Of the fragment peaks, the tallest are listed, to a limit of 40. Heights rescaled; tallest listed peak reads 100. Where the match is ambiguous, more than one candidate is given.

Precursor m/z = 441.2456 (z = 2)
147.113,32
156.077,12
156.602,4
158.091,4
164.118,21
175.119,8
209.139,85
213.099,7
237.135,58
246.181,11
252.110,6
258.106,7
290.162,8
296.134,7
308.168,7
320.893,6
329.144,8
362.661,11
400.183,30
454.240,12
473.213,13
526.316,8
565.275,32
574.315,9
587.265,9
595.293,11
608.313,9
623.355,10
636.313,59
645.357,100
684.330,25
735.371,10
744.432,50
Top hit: HVAEQAVK
Confidence: 0.99
Runners-up: none
Mods: none
Formula: C38H64N12O12
Calculated mass: 880.4767 Da
Mass error: -0.0 ppm
Matched intensity: 74%
Bonds covered: 6 of 7
Precursor neutral mass: 880.477 Da
Residues the ladder does not order: E4-Q5
Peak annotations: 147.11 is y1 | 209.14 is a2 | 237.14 is b2 | 246.18 is y2 | 290.16 is b3-H2O | 308.17 is b3 | 329.14 is int. AEQ | 400.18 is int. AEQA | 565.28 is b5 | 574.32 is y5 | 608.31 is a6 | 636.31 is b6 | 645.36 is y6 | 735.37 is b7 | 744.43 is y7

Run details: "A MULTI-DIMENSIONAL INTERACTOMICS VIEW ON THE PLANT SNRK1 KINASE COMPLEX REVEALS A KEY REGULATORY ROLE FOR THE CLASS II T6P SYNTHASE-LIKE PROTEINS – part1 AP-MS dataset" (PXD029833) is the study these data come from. This sample is of Arabidopsis thaliana origin. The protein sample was treated with trypsin for digestion.